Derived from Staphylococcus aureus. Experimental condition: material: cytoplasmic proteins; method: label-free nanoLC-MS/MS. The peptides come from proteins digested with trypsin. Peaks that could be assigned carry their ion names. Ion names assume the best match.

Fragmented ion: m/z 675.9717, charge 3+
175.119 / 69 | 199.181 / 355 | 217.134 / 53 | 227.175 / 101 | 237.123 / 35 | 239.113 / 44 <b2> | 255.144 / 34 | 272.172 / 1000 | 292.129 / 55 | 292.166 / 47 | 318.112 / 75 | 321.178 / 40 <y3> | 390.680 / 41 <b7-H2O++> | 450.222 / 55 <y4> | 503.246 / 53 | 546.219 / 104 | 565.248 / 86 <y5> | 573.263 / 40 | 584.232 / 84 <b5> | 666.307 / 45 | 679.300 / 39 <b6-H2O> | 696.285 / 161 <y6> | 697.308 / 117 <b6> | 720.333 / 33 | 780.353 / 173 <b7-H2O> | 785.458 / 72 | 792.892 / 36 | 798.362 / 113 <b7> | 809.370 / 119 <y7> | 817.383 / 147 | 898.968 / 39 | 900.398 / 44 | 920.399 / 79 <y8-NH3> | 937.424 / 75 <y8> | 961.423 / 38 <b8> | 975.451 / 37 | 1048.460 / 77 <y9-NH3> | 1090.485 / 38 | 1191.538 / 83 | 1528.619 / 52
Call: HTTDELTYQQLMDESSK
Match confidence: 0.99
Mods: none | Precursor mass error: -3.2 ppm | Matched intensity: 34% | Cleavages seen: 11 of 16 | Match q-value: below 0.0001 | Residues whose order the peaks leave open: H1-T2, T3-E5, S15-K17